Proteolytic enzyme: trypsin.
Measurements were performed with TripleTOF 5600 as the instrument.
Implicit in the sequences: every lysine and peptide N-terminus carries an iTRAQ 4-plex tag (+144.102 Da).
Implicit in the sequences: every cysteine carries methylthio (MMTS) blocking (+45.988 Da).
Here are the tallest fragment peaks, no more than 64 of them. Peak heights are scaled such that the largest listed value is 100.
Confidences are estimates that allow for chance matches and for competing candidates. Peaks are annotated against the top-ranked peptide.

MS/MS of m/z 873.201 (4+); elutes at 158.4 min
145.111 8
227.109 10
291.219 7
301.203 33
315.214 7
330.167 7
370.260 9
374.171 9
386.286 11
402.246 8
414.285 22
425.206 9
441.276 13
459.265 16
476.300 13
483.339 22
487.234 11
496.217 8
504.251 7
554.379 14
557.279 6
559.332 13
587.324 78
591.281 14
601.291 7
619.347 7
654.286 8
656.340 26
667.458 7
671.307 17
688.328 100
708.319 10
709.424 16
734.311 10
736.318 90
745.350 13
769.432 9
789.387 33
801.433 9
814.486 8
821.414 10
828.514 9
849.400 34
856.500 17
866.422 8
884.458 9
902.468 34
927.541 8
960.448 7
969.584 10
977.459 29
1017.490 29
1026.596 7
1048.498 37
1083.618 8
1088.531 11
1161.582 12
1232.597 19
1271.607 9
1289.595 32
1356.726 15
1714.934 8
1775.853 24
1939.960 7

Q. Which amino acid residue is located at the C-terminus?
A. Arginine, i.e. R.

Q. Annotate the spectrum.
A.
504.25,y4
591.28,y5
688.33,y6
789.39,y7
902.47,y8
1017.49,y9
1088.53,y10
1232.60,y12
1289.60,y13
1775.85,y17
315.21,b2
402.25,b3
459.27,b4
587.32,b5
736.32,b6
849.40,b7
977.46,b8
1048.50,b9
1161.58,b10
801.43,b13++
1714.93,b14
671.31,y6-NH3
884.46,y8-H2O
1271.61,y13-H2O
960.45,b8-NH3
559.33,a5
821.41,a7
374.17,int(PEF)
386.29,int(KL)
483.34,int(PKL)
554.38,int(LAPK)
601.29,int(PEFIGG)
856.50,int(PKLPEF)

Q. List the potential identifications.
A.
1. VASGQCIQALAPKLPEFIGGSADLTPSNNTR	0.99